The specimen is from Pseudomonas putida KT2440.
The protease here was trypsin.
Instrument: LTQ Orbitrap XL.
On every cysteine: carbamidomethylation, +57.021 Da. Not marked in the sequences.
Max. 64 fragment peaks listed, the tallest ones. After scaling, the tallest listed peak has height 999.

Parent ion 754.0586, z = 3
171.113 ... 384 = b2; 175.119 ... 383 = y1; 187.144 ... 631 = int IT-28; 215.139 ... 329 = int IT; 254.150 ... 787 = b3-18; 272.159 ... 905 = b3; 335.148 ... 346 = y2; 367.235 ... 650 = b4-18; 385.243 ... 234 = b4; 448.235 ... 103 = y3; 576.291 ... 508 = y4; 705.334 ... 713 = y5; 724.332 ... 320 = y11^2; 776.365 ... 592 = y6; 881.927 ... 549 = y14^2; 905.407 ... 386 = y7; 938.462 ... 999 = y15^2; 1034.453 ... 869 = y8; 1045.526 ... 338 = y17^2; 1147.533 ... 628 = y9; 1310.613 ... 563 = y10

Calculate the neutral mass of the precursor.
It is 2259.154 Da, since (m/z − 1.00728) × 3 gives that value.

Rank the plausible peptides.
GITIILTTHYLEEAEQLCR, probability 99%